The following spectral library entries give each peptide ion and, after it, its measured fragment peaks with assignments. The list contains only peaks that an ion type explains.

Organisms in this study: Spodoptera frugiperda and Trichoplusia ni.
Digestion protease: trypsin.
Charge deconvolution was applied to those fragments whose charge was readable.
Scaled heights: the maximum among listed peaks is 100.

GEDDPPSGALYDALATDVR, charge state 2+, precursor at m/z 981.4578
175.119,12.4 y1+ | 187.072,5.7 b2+ | 274.187,33.8 y2+ | 514.180,6.9 b5+ | 561.305,9.1 y5+ | 745.423,18.4 y7+ | 860.453,12.0 y8+ | 1023.510,23.9 y9+ | 1136.591,18.1 y10+ | 1207.631,7.9 y11+
1264.662,22.6 y12+ | 1351.683,12.0 y13+ | 1448.737,57.5 y14+ | 1545.792,100.0 y15+
Estimated confidence: 99%

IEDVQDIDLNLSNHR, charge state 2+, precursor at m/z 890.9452
175.118,11.2 y1+ | 215.138,13.0 a2+ | 243.134,32.5 b2+ | 244.094,10.8 internal-QD | 343.159,9.0 internal-DVQ | 358.161,88.5 b3+ | 429.238,9.4 a4+ | 457.232,13.4 b4+ | 458.186,6.5 internal-DVQD | 513.254,11.7 y4+
626.333,8.9 y5+ | 700.318,12.6 b6+ | 740.378,31.4 y6+ | 853.464,48.2 y7+ | 968.492,100.0 y8+ | 1081.575,49.5 y9+ | 1196.612,54.6 y10+ | 1307.640,26.2 y11-NH3+ | 1324.670,43.1 y11+
Estimated confidence: 99%

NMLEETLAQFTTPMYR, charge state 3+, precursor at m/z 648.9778
120.081,38.1 imm(F) | 175.120,6.9 y1+ | 215.138,9.9 internal-TL | 218.096,33.3 a2+ | 246.091,31.2 b2+ | 283.642,10.0 y4++ | 359.177,25.1 b3+ | 549.255,10.8 y4-NH3+ | 566.277,98.4 y4+ | 667.327,46.4 y5+
700.293,6.7 b6-H2O+ | 718.308,12.7 b6+ | 768.372,97.4 y6+ | 897.430,8.6 y7-H2O+ | 915.441,100.0 y7+ | 1026.476,8.8 y8-NH3+ | 1043.500,42.6 y8+
Estimated confidence: 99%